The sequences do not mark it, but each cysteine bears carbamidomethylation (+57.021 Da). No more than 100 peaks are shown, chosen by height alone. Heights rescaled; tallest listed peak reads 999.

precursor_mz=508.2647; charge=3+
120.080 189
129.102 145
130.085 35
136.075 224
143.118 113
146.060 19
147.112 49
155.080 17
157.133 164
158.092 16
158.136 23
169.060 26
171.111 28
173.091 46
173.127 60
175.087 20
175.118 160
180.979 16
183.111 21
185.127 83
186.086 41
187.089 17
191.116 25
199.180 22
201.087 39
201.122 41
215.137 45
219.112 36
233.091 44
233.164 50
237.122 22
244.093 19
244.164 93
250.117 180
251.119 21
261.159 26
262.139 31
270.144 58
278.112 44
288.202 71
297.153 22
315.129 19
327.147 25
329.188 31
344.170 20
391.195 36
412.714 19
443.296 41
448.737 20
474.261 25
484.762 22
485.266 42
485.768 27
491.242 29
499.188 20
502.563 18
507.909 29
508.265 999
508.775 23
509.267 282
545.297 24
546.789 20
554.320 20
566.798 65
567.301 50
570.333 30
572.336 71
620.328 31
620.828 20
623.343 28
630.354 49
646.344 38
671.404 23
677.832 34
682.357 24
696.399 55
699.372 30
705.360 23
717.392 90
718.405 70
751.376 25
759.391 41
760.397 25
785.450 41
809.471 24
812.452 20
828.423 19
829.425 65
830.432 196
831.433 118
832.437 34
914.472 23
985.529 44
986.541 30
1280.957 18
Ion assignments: y1 147.112, y2 244.164, y4 443.296, y5 572.336, y6 671.404, y7 785.450, y9 985.529, y10^2+ 566.798, y11^2+ 623.343, b2 278.112, b3 391.195, y1-H2O 129.102, y1-NH3 130.085, a2 250.117, precursor^3+ 508.265, internal-AEN 315.129, immonium F 120.080, immonium Y 136.075, a2 iso1 251.119, y10^2+ iso1 567.301, y9 iso1 986.541
Candidates: {"NYLFAENVEAKPK": "90%"}
Theoretical neutral mass: 1521.7827 Da
Precursor mass error: -6.9 ppm
Bonds covered: 9 of 12
Source protein: NADH dehydrogenase [ubiquinone] 1 alpha subcomplex subunit 6 (nuo-3, O18236)
Position in protein: 108-120

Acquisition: The biological source of the sample is Caenorhabditis elegans. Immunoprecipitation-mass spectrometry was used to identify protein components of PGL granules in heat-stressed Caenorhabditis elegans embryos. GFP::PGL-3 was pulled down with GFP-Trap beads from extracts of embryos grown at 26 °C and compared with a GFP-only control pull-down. Recorded for this sample: material: embryos; treatment: heat stress (26 °C); extract: GFP-Trap immunoprecipitation. Protease: trypsin. The peptide ions were fragmented by HCD; the mass spectrometer was Orbitrap Exploris 480.